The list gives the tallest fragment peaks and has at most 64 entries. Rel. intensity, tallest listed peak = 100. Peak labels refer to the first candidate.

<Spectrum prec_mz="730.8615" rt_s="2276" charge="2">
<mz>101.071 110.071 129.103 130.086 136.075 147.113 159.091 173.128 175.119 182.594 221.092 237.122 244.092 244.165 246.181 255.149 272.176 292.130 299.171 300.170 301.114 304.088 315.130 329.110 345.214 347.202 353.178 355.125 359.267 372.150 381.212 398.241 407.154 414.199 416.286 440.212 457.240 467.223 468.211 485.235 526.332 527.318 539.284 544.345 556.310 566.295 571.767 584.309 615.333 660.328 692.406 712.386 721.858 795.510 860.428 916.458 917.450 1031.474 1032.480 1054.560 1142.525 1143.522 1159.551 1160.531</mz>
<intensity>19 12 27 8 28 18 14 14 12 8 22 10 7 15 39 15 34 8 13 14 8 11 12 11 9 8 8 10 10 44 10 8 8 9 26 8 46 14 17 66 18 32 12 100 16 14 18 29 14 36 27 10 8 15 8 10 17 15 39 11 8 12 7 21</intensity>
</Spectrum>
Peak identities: 136.075 -> imm(Y), 129.103 -> y1-H2O+, 692.406 -> y6+, 221.092 -> b2+, 101.071 -> imm(Q), 147.113 -> y1+, 244.165 -> y2+, 110.071 -> imm(H), 1054.560 -> y9+, 345.214 -> y3+, 721.858 -> prec-H2O++, 407.154 -> b4+, 130.086 -> y1-NH3+, 292.130 -> b3+
Peptide candidates:
1. YGADSFQPIHTPK (90%)
Chemical formula: C67H97N17O20 | Theoretical neutral mass: 1459.7096 Da | Mass error: -0.8 ppm | Matched intensity: 19% | Cleavages seen: 7 of 12 | Order not shown by the fragments: Y1-G2, S5-Q7, P8-H10

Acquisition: The sample comes from Maribacter sp. MAR_2009_72. Conditions of this sample: strain: MAR_2009_72 (DSM 29384); material: cells; medium: HaHa_100V with 0.3 g/L casamino acids; treatment: galactose; dose: 2 g/L; time: harvest at OD600 0.25. Protein cleavage by trypsin. Instrument: Q Exactive HF; fragmentation: HCD.